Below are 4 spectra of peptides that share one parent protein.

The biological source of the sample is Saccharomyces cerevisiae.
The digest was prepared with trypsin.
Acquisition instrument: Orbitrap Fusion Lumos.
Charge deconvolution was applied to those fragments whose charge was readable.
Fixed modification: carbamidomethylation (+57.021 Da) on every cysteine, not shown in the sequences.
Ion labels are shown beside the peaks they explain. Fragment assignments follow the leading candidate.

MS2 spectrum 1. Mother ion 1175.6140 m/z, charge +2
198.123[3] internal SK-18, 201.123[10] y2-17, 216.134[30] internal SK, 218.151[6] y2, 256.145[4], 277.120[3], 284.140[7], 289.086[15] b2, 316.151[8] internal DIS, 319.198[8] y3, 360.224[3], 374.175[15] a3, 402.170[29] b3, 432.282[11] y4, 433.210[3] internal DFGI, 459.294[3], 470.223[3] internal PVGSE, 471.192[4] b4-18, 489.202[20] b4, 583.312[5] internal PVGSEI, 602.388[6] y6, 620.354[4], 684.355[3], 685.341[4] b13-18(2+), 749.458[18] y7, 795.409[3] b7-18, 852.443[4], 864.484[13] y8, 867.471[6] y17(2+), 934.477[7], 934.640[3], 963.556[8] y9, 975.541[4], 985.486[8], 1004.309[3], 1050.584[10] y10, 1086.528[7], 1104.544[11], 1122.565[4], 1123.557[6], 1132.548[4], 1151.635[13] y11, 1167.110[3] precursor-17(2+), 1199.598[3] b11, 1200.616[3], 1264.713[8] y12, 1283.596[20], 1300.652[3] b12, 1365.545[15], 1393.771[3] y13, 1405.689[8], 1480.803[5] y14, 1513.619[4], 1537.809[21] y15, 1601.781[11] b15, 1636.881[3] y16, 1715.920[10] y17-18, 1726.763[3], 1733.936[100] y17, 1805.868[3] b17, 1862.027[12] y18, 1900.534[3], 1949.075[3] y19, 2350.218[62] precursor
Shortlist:
- [Acetyl]-MDISKPVGSEITSVDFGILTAK - 99%

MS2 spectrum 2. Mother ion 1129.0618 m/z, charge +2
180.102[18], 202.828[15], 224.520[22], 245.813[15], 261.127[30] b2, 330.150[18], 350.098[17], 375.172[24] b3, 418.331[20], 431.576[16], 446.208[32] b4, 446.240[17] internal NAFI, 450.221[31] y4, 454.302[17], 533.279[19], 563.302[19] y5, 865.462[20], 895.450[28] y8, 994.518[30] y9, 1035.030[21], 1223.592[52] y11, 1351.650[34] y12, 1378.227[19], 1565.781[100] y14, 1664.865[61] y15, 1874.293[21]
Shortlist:
- LM[Oxidation]NAFVTIQNDVNAFIDSTK - 99%

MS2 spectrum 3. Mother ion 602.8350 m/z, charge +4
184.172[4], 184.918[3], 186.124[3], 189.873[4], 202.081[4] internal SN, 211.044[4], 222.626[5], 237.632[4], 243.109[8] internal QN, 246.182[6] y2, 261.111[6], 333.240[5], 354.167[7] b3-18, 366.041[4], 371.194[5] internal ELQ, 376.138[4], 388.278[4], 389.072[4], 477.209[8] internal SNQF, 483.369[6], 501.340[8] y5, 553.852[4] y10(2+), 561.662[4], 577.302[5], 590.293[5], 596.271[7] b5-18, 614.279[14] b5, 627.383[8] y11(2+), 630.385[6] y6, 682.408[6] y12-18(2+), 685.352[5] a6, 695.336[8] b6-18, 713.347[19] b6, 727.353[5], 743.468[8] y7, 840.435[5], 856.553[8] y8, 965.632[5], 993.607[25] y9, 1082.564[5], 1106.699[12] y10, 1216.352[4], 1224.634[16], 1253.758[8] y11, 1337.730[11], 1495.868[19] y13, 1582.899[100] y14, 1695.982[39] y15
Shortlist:
- EELQNVISNQFIHLLEAAIVK - 99%

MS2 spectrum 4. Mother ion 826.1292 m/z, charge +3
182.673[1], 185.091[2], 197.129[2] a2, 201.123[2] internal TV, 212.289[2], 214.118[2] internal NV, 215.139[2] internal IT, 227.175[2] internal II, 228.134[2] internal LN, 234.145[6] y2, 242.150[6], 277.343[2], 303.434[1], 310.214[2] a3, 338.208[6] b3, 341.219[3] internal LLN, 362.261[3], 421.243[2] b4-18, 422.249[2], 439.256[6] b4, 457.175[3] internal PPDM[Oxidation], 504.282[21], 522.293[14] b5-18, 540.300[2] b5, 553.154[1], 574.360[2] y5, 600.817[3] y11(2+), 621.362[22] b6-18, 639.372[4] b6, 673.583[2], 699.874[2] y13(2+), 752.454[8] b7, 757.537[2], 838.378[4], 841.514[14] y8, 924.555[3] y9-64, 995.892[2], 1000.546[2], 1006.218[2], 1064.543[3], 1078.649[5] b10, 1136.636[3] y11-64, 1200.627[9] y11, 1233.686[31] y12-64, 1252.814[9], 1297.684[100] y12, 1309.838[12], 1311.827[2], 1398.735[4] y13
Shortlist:
- [Gln->pyro-Glu]-QIITTVLLNVTPPDM[Oxidation]PGINLISK - 99%

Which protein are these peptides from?
DNA-directed RNA polymerase I subunit RPA190 (RPA190, P10964).